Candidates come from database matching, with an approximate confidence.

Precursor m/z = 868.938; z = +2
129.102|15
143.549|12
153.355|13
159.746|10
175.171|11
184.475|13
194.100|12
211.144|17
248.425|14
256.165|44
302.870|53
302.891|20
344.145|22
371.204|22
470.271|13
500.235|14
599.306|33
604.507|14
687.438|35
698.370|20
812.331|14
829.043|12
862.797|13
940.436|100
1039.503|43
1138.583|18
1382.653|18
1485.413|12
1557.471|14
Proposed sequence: VGVVDEVVPEDQ(deam)VHSK, probability 90%
Mods: deamidation on Q12
Calculated monoisotopic mass: 1735.8628 Da
Explained intensity: 51%
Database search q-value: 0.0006
Protein: Enoyl-CoA delta isomerase 1, mitochondrial (Eci1, P42125)
Residues: 207-222
Organism: Mus musculus
Measured neutral mass: 1735.861 Da
Residues whose order the peaks leave open: V1-V3, D5-E6, P9-Q12, H14-K16
Peak identities: 940.436 y8 | 256.165 b3 | 1039.503 y9 | 599.306 b6 | 371.204 y3 | 344.145 internal VDE | 698.370 b7 | 1382.653 y12 | 129.102 a2 | 470.271 y4

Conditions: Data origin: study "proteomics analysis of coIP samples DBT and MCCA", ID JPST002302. The origin of the sample is Mus musculus. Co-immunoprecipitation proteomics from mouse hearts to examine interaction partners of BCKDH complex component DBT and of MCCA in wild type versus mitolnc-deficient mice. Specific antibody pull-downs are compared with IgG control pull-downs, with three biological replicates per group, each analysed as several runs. Sample details: genotype: wild type; treatment: IgG control pull-down. The protease here was trypsin. For these measurements the instrument was Q Exactive and fragmentation was done by HCD.